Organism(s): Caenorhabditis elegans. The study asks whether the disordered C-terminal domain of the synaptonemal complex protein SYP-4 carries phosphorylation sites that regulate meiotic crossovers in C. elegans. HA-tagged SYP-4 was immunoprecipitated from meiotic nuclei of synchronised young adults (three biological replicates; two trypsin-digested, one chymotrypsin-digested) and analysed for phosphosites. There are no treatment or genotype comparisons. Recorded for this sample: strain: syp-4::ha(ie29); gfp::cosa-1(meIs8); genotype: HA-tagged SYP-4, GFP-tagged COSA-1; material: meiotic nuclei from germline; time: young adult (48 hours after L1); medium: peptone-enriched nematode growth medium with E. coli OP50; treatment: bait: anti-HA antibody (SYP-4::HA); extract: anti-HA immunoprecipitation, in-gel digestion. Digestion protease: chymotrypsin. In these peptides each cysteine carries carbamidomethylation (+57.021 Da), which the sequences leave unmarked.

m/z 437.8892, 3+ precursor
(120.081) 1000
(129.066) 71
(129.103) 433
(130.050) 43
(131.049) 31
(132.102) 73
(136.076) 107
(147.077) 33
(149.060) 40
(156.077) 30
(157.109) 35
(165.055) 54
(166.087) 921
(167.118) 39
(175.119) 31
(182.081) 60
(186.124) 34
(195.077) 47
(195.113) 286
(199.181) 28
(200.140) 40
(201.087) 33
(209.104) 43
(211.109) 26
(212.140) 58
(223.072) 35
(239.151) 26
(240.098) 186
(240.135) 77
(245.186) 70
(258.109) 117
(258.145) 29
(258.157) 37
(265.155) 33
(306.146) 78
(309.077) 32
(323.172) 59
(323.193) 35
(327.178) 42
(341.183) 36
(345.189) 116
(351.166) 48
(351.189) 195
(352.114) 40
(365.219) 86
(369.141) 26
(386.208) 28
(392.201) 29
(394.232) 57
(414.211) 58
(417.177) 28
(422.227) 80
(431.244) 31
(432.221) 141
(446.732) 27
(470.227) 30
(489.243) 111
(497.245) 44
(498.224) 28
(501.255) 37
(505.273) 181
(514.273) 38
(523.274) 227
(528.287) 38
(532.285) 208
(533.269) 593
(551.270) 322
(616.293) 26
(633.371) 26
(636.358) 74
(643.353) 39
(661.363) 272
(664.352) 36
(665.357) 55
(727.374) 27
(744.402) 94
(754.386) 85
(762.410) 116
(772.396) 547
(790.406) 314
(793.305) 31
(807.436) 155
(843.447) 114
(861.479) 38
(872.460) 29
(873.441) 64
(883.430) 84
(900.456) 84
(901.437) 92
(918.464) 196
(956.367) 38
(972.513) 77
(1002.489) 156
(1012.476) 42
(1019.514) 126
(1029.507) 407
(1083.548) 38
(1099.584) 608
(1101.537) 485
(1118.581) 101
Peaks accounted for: y1+ (166.087); y2+ (265.155); b2+ (258.157); b3+ (345.189); b4+ (432.221); b5+ (533.269); b6+ (661.363); b7+ (790.406); b8+ (918.464); b3-H2O+ (327.178); b4-H2O+ (414.211); b6-H2O+ (643.353); b7-H2O+ (772.396); b8-H2O+ (900.456); b8-NH3+ (901.437); b9-H2O+ (1029.507); a5+ (505.273); a6+ (633.371); a7+ (762.410); EQ-H2O internal (240.098); KE-H2O internal (240.135); EQ internal (258.109); KE internal (258.145); immonium F (120.081)
Proposed peptides: {"RTSSTKEQEVF": "99%"}
Elemental formula: C55H90N16O21; Calculated mass: 1310.6466 Da; Explained intensity: 47%; Cleavages seen: 9 of 10; Protein match: Large ribosomal subunit protein bL19m (mrpl-19, Q95Y83); Neutral mass: 1310.646 Da